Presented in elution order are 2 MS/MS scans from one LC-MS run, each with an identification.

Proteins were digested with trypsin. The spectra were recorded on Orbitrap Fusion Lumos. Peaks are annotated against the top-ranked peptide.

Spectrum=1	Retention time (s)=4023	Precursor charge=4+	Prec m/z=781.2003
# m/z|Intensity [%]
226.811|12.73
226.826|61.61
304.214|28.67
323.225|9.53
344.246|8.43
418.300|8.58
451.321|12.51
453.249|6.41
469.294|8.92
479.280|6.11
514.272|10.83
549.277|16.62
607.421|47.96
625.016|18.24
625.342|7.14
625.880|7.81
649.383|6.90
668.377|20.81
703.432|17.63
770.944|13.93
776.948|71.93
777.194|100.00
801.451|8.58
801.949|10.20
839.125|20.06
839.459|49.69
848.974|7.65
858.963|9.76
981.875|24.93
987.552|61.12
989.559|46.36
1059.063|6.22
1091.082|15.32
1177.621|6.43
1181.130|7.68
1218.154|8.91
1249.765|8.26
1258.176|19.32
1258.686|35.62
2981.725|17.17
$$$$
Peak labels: 304.214 = y2++ | 344.246 = b3++ | 418.300 = b1 | 469.294 = y9+++ | 607.421 = y2 | 625.016 = b14+++ | 703.432 = y9++ | 776.948 = p-NH3++++ | 777.194 = p-NH3++++ iso1 | 801.451 = b12++ | 801.949 = b12++ iso1 | 839.125 = b20+++ | 839.459 = b20+++ iso1 | 858.963 = b13++ | 1059.063 = b16++ | 1218.154 = y19++ | 1249.765 = y8 | 1258.176 = b20++ | 1258.686 = b20++ iso1
Call: (+304.21)-IIRPSANYVGPEDRPFVALDK(+304.21)R
ID confidence: very likely, 90%
Could also be: none
PTMs: a TMTpro tag on the N-terminus and a TMTpro tag on K21
Molecular formula: C129[13C]14H231N35[15N]4O38
Error: +0.9 ppm
Neutral mass: 3120.772 Da
Order taken from the database: I2-R3, P4-E12, P15-F16, V17-D20, K21-R22

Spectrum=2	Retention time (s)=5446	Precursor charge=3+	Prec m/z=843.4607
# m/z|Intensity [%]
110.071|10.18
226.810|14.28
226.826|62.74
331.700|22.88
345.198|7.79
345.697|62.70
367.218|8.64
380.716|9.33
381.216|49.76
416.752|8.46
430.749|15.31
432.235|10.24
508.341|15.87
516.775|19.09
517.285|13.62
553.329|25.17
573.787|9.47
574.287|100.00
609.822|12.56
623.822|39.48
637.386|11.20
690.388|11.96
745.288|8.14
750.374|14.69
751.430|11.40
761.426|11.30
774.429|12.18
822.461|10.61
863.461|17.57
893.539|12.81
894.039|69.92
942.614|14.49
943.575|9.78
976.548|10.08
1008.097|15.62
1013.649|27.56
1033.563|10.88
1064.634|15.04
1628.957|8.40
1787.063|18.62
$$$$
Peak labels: 367.218 = y4-H2O++ | 508.341 = y2 | 637.386 = y3 | 750.374 = b4 | 751.430 = y4 | 822.461 = y5 | 863.461 = b5 | 976.548 = b6 | 1033.563 = b7
Call: (+304.21)-GVC(+57.02)ELLGLDALNFANEGK(+304.21)
ID confidence: very likely, 90%
Could also be: none
PTMs: a TMTpro tag on the N-terminus, carbamidomethylation on C3 and a TMTpro tag on K18
Molecular formula: C99[13C]14H184N24[15N]4O34S
Error: +0.0 ppm
Neutral mass: 2527.360 Da
Order taken from the database: G1-E4, L8-F13, G17-K18
Probable second peptide in the scan: (+304.21)-FTHAVGDDVIEVPK(+304.21)EDAPALLLFLR, 4+, precursor 844.23. Ions: 553.329 = b2 | 690.388 = b3 | 761.426 = b4 | 942.614 = y8 | 1013.649 = y9 | 1787.063 = y13